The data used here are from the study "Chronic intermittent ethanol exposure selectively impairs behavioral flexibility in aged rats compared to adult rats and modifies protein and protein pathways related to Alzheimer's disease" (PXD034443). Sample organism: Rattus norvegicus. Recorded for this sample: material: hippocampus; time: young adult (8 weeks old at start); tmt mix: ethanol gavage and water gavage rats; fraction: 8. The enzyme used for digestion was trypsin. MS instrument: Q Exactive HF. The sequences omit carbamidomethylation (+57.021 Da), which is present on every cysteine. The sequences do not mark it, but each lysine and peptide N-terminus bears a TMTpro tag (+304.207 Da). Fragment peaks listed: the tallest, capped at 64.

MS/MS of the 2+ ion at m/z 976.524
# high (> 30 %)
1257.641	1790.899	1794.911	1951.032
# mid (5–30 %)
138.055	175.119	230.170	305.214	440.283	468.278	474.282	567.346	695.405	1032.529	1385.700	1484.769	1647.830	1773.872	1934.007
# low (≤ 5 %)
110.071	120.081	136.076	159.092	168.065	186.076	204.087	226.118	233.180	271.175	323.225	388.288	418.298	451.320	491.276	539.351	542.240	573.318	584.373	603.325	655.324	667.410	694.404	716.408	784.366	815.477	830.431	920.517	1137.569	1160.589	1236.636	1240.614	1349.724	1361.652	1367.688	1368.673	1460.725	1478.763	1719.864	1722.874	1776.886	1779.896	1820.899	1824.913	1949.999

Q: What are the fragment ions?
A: y1 175.119, y3 474.282, y4 603.325, y5 716.408, y6 815.477, y8 1032.529, y9 1160.589, y10 1257.641, y11 1385.700, y12 1484.769, b1 468.278, b2 567.346, b3 695.405, b5 920.517, b7 1137.569, b8 1236.636, b9 1349.724, b10 1478.763, y2-NH3 271.175, y10-NH3 1240.614, y11-H2O 1367.688, y11-NH3 1368.673, b11-NH3 1647.830, a1 440.283, a2 539.351, a3 667.410, internal QP 226.118, internal PQGCV 542.240, internal PQGCVL 655.324, Y immonium 136.076, W immonium 159.092, cleaved tag 305.214

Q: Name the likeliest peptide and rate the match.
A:
* YVQPQGCVLEWIR [almost certain]